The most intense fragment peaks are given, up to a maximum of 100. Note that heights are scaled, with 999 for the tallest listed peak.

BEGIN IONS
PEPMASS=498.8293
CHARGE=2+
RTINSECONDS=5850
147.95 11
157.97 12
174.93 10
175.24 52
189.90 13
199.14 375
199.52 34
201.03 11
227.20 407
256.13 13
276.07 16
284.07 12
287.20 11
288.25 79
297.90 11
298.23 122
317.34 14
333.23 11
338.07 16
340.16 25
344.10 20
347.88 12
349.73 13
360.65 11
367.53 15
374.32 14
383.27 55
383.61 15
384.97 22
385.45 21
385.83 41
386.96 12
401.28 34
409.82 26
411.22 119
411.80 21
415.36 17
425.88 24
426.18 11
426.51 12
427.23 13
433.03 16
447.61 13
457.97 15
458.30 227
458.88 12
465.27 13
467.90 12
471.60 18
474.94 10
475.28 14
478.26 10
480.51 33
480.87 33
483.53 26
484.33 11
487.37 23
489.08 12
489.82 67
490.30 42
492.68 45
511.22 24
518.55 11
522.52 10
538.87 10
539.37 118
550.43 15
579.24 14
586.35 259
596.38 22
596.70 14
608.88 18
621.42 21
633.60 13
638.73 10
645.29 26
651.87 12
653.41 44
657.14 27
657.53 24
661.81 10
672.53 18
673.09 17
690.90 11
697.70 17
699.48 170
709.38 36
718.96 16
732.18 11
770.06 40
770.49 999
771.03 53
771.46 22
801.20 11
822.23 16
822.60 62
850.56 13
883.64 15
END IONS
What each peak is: 175.24: y1 | 288.25: y2 | 401.28: y3 | 458.30: y4 | 586.35: y5 | 699.48: y6 | 770.49: y7 | 385.83: y7++ | 227.20: b2 | 298.23: b3 | 411.22: b4 | 539.37: b5 | 596.38: b6 | 709.38: b7 | 822.60: b8 | 199.14: a2 | 489.82: precursor-H2O++
Possible sequences:
- LIALQGLLR - firm
PTMs: none | Formula: C46H85N13O11 | Calculated monoisotopic mass: 995.6492 Da | Intensity explained: 68% | Bond coverage: 7 of 8 | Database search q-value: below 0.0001 | Observed mass: 995.644 Da

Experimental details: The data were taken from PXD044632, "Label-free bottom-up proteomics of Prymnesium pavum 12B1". The origin of the sample is Prymnesium parvum. Recorded for this sample: strain: 12B1; material: lyophilized cell pellet; extract: tryptic peptides (urea/SDS lysate). The digestion used trypsin. Note that the data were acquired on Orbitrap Fusion with CID fragmentation. Low-resolution MS/MS; allow 0.5 m/z on fragment masses.